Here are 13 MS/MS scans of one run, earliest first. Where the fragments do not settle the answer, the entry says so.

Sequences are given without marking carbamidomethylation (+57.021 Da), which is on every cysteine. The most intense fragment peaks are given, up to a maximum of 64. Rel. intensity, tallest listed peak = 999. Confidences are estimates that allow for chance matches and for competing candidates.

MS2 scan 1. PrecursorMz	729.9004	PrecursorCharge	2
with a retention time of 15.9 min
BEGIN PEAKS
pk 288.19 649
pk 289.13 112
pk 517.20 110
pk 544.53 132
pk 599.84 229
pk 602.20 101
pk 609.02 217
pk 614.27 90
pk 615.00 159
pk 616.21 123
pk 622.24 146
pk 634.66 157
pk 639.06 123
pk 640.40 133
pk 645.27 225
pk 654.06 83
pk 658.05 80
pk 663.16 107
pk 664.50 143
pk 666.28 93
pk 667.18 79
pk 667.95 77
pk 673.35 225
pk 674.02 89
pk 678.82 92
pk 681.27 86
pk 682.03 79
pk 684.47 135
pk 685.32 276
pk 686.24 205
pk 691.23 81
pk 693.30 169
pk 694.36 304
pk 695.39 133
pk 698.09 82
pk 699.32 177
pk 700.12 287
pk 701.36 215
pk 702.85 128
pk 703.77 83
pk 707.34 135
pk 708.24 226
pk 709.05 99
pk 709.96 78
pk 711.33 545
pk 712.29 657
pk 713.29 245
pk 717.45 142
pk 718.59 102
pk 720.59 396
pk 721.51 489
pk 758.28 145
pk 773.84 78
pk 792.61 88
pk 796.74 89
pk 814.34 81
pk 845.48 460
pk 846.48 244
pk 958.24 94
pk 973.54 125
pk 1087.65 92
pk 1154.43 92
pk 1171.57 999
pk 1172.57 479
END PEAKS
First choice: LEENKSLKNDLR - 99%
Labelled peaks:
- y_2, 288.19
- y_4, 517.20
- y_9^2, 544.53
- y_10^2, 609.02
- b_5, 614.27
- y_5, 645.27
- y_11^2 or a_6, 673.35
- p-H2O^2, 720.59
- b_7, 814.34
- y_7, 845.48
- y_7 isotope, 846.48
- y_8, 973.54
- y_9, 1087.65
- b_10, 1171.57
- b_10 isotope, 1172.57

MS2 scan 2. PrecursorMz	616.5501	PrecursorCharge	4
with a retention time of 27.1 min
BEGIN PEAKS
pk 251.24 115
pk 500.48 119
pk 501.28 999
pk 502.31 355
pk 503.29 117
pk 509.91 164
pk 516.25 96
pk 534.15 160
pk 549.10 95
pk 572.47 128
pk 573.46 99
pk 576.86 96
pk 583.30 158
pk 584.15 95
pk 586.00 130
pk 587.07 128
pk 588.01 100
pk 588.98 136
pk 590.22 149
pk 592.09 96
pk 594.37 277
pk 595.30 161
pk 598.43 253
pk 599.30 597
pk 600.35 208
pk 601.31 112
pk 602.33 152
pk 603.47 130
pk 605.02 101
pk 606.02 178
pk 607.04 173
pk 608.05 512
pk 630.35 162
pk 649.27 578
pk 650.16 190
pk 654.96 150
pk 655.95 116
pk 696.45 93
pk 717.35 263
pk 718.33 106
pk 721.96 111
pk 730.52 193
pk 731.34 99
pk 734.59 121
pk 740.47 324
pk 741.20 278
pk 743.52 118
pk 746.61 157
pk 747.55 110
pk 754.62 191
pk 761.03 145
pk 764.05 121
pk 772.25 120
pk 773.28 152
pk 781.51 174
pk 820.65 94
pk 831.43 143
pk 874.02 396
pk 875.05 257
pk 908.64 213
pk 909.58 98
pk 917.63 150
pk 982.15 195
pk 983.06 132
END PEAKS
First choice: IISANGCKVDNSSLTGESEPQTR - 90%
Labelled peaks:
- y_4, 501.28
- y_4 isotope, 502.31
- y_5 or b_12^2, 630.35
- y_6, 717.35
- y_6 isotope, 718.33
- b_14^2, 730.52
- y_14^2, 761.03
- b_17^2, 874.02
- b_18^2, 917.63
- b_19^2, 982.15

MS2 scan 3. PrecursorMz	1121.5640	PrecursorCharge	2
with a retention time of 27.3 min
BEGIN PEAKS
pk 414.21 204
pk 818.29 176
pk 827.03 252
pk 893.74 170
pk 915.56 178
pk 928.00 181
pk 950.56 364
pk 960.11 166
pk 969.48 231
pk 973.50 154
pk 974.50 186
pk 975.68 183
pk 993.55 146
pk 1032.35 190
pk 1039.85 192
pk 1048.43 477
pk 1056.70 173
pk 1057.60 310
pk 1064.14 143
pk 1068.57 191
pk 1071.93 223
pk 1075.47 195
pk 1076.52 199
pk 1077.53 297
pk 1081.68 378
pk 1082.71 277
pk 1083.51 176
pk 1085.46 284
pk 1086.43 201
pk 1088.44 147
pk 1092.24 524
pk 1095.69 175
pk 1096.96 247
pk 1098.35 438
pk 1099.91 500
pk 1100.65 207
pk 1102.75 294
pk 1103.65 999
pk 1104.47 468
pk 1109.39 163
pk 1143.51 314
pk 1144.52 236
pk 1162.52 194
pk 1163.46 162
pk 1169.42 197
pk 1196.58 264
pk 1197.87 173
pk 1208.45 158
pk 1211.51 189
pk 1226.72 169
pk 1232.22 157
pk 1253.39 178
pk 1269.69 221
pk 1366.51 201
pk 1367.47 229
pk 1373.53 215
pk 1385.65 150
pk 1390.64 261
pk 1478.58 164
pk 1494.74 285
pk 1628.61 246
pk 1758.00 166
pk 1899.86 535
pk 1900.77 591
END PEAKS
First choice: MKVEMEQGLSKETHEAAPVK - 99%
Labelled peaks:
- y_4, 414.21
- b_17^2, 950.56
- b_19^2, 1048.43
- y_11, 1196.58
- b_12-NH3, 1373.53
- b_12, 1390.64
- y_14, 1494.74
- b_14, 1628.61
- b_17, 1899.86
- b_17 isotope, 1900.77

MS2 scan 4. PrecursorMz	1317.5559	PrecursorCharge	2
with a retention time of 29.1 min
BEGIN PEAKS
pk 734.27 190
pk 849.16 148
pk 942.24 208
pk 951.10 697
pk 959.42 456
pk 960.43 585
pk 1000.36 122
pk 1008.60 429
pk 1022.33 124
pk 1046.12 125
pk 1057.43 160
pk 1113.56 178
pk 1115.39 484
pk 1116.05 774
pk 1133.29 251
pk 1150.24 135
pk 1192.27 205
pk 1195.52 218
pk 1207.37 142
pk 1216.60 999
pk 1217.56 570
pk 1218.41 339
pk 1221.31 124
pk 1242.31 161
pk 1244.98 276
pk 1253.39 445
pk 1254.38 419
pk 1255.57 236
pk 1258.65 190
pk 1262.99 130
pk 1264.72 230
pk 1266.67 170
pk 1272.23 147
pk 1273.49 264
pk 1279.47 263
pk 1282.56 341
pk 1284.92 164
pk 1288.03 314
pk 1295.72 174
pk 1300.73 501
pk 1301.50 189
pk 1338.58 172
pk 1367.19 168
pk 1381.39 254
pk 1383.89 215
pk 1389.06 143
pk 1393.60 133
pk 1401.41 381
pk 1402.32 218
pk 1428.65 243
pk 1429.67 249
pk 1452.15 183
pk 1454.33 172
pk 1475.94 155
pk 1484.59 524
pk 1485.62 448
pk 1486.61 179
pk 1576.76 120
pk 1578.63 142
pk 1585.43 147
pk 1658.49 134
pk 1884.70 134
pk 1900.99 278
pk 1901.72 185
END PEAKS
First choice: CEDVDDCKQGPNPCPQLCVNTK - 90%
Labelled peaks:
- b_6 or y_6, 734.27
- y_16^2 or b_16^2, 951.10
- y_8, 959.42
- y_17^2, 1008.60
- b_8, 1022.33
- y_19^2, 1115.39
- b_9-NH3, 1133.29
- b_9, 1150.24
- b_10, 1207.37
- y_10, 1216.60
- y_10 isotope, 1217.56
- y_13, 1484.59
- y_13 isotope, 1485.62
- b_14-NH3, 1658.49
- y_16, 1900.99

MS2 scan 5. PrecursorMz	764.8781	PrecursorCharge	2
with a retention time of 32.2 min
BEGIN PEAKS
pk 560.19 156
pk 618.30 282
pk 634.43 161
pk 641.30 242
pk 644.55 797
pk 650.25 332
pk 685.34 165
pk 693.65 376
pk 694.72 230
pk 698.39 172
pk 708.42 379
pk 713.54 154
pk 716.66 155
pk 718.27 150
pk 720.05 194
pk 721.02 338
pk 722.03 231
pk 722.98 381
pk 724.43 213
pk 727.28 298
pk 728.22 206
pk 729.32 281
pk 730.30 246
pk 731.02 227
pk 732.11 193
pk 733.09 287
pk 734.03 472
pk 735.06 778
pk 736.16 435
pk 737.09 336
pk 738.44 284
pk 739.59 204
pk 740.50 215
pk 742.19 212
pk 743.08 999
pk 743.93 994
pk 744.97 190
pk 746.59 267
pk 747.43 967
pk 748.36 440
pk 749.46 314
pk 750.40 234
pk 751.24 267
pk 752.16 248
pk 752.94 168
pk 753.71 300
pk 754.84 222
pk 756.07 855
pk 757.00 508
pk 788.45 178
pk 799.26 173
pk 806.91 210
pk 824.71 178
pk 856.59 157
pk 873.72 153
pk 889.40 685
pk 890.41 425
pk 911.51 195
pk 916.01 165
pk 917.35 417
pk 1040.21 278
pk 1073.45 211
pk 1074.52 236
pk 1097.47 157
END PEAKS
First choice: WRLPTQEGEQER - 90%
Labelled peaks:
- y_5, 618.30
- y_6, 747.43
- y_6 isotope, 748.36
- p-H2O^2, 756.07
- b_7, 911.51
- y_9, 1073.45
- b_9, 1097.47

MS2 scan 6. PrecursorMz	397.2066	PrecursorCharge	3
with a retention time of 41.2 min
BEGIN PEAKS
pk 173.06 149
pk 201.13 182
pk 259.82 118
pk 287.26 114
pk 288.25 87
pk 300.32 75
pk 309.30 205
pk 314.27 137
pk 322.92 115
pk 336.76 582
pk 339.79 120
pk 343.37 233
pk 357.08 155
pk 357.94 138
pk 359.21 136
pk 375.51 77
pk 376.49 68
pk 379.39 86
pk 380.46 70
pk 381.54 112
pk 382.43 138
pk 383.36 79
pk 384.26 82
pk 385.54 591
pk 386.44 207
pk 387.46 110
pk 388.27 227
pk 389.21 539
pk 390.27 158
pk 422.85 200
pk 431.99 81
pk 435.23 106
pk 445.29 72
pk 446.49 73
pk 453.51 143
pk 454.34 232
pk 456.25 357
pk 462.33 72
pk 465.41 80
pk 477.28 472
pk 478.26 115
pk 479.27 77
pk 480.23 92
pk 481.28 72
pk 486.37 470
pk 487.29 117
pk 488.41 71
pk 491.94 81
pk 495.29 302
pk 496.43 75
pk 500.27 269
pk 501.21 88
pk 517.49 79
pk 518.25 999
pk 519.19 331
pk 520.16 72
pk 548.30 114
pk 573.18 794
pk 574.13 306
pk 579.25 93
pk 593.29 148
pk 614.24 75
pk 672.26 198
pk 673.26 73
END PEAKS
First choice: SLEDQVETLR - 99%
Labelled peaks:
- a_2, 173.06
- b_2, 201.13
- b_5^2, 287.26
- y_5^2, 309.30
- b_6^2, 336.76
- y_3, 389.21
- y_3 isotope, 390.27
- b_4, 445.29
- y_8^2, 495.29
- y_4-H2O, 500.27
- y_4, 518.25
- y_4 isotope, 519.19
- b_5, 573.18
- b_5 isotope, 574.13
- b_6, 672.26
- b_6 isotope, 673.26

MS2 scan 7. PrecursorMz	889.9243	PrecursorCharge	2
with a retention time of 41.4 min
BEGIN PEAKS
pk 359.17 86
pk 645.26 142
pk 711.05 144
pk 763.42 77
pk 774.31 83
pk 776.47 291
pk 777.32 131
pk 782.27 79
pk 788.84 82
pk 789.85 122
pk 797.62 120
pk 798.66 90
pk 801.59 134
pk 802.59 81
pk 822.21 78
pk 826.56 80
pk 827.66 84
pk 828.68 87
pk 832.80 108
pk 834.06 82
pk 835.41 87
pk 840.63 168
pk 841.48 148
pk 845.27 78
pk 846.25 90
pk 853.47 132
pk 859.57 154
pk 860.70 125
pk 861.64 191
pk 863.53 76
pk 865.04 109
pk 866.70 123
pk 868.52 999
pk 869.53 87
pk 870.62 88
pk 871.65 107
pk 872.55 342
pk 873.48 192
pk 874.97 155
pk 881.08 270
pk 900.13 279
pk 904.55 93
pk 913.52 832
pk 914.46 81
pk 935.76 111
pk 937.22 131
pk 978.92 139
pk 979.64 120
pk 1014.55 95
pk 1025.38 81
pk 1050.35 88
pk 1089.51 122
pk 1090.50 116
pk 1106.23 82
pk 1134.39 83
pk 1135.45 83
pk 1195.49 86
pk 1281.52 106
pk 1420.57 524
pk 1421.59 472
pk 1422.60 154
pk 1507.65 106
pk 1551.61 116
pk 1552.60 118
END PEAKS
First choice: VKMPEQEYEFPEPR - 99%
Labelled peaks:
- b_3, 359.17
- y_5, 645.26
- y_11^2, 711.05
- y_6, 774.31
- y_12^2, 776.47
- y_13^2, 840.63
- p-H2O^2, 881.08
- y_7, 937.22
- b_9, 1134.39
- b_10, 1281.52
- y_11, 1420.57
- y_11 isotope, 1421.59
- b_12, 1507.65
- y_12, 1551.61
- y_12 isotope, 1552.60

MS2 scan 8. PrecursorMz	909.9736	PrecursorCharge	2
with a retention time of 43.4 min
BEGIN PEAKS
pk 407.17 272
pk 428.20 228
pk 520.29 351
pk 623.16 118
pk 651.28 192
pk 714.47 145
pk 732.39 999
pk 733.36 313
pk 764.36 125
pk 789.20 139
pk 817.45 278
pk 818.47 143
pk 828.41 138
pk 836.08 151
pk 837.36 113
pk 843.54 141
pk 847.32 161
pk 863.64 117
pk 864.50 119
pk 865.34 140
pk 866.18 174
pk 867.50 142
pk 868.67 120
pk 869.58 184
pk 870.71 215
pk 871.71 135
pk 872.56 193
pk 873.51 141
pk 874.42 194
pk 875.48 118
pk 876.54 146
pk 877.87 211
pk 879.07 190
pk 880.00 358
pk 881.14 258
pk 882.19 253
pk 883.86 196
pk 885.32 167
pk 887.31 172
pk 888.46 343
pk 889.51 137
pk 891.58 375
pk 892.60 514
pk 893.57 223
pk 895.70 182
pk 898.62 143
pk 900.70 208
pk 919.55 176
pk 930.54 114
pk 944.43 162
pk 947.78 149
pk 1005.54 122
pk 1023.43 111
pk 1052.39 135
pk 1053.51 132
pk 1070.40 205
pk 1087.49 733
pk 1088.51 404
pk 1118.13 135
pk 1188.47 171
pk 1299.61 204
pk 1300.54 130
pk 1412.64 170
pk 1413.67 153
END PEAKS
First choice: IQNFKNNLDPDLPYK - 99%
Labelled peaks:
- y_3, 407.17
- y_4, 520.29
- y_6, 732.39
- y_6 isotope, 733.36
- y_7, 847.32
- b_9, 1087.49
- b_9 isotope, 1088.51
- y_10, 1188.47
- b_11, 1299.61
- b_11 isotope, 1300.54
- b_12, 1412.64
- b_12 isotope, 1413.67

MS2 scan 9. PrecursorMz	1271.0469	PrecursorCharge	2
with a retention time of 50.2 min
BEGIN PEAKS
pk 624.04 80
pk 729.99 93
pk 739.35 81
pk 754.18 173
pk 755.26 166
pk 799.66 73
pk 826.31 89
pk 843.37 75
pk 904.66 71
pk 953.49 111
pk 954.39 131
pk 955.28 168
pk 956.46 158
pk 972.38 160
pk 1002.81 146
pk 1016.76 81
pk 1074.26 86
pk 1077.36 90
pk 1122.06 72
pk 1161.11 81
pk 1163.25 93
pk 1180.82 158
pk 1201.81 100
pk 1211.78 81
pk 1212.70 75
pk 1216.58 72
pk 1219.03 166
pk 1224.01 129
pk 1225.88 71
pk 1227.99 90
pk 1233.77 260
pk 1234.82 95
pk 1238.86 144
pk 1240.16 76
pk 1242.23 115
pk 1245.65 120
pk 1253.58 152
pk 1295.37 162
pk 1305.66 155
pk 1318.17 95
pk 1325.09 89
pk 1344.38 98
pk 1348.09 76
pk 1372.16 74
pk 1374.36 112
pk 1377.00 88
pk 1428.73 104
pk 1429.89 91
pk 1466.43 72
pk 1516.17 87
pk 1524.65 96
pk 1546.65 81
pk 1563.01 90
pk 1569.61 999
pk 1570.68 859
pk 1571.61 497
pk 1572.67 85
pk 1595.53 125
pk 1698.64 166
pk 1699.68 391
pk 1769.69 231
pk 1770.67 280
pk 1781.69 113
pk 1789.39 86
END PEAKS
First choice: EGENTQIAEPEACDQMYESLAR - 60%; or something unlisted - 40%
Labelled peaks:
- b_7-H2O, 754.18
- b_8-NH3, 826.31
- b_8, 843.37
- b_9-H2O, 954.39
- b_9-NH3, 955.28
- b_9, 972.38
- y_13, 1569.61
- y_13 isotope, 1570.68
- y_14, 1698.64
- y_15, 1769.69
- y_15 isotope, 1770.67

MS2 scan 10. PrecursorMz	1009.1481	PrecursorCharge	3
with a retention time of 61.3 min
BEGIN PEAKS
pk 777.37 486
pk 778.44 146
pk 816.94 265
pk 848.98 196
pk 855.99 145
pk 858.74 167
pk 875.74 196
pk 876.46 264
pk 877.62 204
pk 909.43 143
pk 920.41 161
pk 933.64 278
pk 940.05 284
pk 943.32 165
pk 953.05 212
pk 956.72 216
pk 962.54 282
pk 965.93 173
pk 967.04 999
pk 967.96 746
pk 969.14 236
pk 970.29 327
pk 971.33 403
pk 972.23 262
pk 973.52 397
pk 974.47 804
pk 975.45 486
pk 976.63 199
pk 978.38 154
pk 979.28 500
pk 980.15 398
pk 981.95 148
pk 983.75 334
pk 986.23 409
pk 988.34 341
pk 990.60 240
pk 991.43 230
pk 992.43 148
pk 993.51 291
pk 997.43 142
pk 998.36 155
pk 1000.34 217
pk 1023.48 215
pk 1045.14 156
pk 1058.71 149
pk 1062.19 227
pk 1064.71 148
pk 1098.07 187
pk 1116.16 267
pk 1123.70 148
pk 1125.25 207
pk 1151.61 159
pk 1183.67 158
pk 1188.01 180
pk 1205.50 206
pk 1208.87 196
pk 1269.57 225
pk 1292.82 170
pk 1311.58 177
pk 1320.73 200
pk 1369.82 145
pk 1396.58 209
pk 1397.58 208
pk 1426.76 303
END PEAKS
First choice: KAETPASVEETEEDLSGTQFVCETVIR - 90%
Labelled peaks:
- y_6, 777.37
- y_6 isotope, 778.44
- y_7, 876.46
- y_8, 1023.48
- b_21^2, 1125.25
- y_9, 1151.61
- b_23^2, 1269.57
- b_25^2, 1369.82
- y_12, 1396.58
- y_12 isotope, 1397.58

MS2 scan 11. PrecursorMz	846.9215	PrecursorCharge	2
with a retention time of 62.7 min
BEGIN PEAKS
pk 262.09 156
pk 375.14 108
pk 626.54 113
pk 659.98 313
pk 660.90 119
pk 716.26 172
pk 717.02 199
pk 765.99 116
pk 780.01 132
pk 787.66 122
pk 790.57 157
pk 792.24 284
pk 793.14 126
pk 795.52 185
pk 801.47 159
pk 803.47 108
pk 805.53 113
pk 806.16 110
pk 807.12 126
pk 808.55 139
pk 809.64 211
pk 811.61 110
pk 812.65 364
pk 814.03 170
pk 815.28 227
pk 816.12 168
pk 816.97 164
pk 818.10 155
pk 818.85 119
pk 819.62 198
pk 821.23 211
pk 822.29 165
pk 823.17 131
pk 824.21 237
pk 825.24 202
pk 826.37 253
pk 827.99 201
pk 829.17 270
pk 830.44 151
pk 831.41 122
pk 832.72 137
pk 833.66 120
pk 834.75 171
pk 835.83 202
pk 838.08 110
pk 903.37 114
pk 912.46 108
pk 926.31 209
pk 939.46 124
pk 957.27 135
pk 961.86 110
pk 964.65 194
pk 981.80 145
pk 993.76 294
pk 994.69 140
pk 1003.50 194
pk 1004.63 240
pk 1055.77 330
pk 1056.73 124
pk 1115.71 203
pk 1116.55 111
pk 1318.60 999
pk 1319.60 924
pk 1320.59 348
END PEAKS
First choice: FNIPSMTTSYAGIYK - 90%
Labelled peaks:
- b_2, 262.09
- b_3, 375.14
- y_12^2, 659.98
- y_7, 801.47
- p-H2O^2, 838.08
- y_9, 1003.50
- y_12, 1318.60
- y_12 isotope, 1319.60

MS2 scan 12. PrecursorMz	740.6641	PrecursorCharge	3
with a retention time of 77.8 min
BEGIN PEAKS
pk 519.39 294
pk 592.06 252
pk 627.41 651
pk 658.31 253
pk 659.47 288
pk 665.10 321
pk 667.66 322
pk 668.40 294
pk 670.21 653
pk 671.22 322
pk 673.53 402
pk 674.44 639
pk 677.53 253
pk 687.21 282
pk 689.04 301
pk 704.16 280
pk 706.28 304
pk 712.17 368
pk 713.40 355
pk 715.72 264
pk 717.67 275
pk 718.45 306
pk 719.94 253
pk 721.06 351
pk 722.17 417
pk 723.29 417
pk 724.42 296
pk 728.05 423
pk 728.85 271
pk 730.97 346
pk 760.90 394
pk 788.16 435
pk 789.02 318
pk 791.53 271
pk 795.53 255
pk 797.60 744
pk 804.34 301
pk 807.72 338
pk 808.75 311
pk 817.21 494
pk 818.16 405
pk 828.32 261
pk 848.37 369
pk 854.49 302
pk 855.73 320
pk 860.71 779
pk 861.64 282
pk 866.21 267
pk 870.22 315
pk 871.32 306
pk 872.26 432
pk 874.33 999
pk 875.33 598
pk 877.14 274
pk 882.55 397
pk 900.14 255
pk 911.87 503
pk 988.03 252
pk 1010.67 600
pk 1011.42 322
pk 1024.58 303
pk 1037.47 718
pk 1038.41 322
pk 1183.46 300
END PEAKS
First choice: SLPMGCYFNIYGFGSSYEK - 90%
Labelled peaks:
- y_9^2, 519.39
- b_10^2, 592.06
- y_6, 670.21
- y_6 isotope, 671.22
- y_12^2, 706.28
- y_13^2, 788.16
- b_14-H2O^2, 795.53
- b_14^2, 804.34
- y_7, 817.21
- y_8, 874.33
- y_8 isotope, 875.33
- y_17^2, 1010.67
- y_9 or b_18^2, 1037.47
- b_10, 1183.46

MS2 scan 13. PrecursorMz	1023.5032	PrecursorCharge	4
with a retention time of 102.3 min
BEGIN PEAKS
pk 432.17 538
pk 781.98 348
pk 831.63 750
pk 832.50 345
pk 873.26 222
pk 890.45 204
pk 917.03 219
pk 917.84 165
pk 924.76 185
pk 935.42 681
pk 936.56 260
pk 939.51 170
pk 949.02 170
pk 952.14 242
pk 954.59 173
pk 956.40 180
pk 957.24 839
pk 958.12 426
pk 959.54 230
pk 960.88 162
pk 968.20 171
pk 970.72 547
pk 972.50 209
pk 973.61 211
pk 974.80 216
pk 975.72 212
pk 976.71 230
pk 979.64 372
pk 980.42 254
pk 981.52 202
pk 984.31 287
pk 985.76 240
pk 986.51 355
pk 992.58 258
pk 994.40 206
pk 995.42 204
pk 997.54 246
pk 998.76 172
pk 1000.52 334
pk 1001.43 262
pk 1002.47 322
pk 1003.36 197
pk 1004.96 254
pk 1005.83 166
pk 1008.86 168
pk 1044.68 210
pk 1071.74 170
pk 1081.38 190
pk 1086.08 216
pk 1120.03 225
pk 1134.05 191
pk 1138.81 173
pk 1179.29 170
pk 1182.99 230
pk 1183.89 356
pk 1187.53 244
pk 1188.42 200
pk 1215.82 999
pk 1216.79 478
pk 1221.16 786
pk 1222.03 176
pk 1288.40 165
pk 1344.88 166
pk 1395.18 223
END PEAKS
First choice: HIYIYVPDPDMAFVPLGMTDSLVIVEEDDSAIIPCR - 90%
Labelled peaks:
- y_3, 432.17
- b_13^2, 781.98
- b_14^2, 831.63
- b_20^2, 1138.81
- y_22^2, 1215.82
- b_23^2, 1288.40
- b_24^2, 1344.88

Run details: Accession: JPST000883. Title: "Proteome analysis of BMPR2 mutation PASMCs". Sample source (organism): Mus musculus. Experimental condition: material: pulmonary artery smooth muscle cells; genotype: BMPR2 mutant, PERK conditional knockout; treatment: hypoxia. Enzymatic digestion was performed using trypsin. Instrument for these spectra: Orbitrap Fusion ETD. Fragment m/z values are accurate only to about 0.5.